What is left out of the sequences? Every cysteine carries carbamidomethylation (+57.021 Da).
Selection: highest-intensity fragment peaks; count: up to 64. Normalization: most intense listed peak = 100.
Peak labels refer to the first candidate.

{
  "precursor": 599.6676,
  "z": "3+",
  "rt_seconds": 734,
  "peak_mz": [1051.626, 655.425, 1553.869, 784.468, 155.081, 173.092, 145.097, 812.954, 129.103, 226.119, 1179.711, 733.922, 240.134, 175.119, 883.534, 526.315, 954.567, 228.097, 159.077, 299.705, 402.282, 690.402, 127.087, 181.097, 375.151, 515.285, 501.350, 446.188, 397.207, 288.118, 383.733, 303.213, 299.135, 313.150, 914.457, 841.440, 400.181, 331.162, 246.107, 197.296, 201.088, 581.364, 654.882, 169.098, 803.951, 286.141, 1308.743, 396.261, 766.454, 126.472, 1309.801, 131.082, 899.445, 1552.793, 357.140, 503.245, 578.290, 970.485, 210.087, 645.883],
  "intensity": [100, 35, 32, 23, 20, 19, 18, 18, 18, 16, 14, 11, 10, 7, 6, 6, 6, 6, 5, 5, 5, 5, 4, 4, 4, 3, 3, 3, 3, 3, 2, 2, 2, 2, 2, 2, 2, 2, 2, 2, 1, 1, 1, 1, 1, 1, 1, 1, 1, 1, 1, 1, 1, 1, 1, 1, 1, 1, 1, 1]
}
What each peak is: 131.08 (internal-AS-CO); 145.10 (a2); 155.08 (b2-H2O); 159.08 (internal-AS); 169.10 (internal-PA); 173.09 (b2); 175.12 (y1); 201.09 (internal-AE); 226.12 (b3-H2O); 228.10 (internal-ASS-H2O); 246.11 (internal-ASS); 286.14 (internal-VEG); 288.12 (internal-SAE); 299.71 (y5(2+)); 303.21 (y2); 313.15 (b4-H2O); 331.16 (b4); 375.15 (internal-SSAE); 383.73 (y7-H2O(2+)); 396.26 (internal-KPAV); 397.21 (internal-PAVE); 400.18 (b5-H2O); 402.28 (y3); 501.35 (y4); 526.32 (y10(2+)); 581.36 (y11-H2O(2+)); 645.88 (y12-H2O(2+)); 654.88 (y12(2+)); 655.43 (y6); 690.40 (y13(2+)); 733.92 (y14(2+)); 766.45 (y7-H2O); 784.47 (y7); 803.95 (y16-H2O(2+)); 812.95 (y16(2+)); 883.53 (y8); 914.46 (b10); 954.57 (y9); 1051.63 (y10); 1179.71 (y11); 1553.87 (y15)
Peptide candidates:
1) ATASSAEKPAVEGPVVKR (99%)
Modifications: none | Elemental formula: C77H133N23O26 | Calculated mass: 1795.9792 Da | Backbone bonds with an ion: 16 of 17 | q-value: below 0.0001 | From protein: Zn(2)-C6 fungal-type domain-containing protein (SMACR_06626, A0A8S8ZQ81) | Residues: 314-331 | Taxon: Sordaria macrospora | Observed mass: 1795.981 Da | Order taken from the database: A1-T2

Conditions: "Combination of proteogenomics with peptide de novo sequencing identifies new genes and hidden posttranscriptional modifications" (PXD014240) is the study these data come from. The sample was sourced from Sordaria macrospora. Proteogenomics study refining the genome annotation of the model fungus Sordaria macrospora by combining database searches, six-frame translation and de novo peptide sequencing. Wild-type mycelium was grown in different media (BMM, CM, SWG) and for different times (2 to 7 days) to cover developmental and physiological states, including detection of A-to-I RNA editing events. Recorded for this sample: strain: R19027 (wild type); genotype: wild type; genome: PRJNA391581; material: mycelium; time: 7 days; medium: BMM liquid medium; method: trypsin digestion, pH 8. Digestion enzyme: trypsin.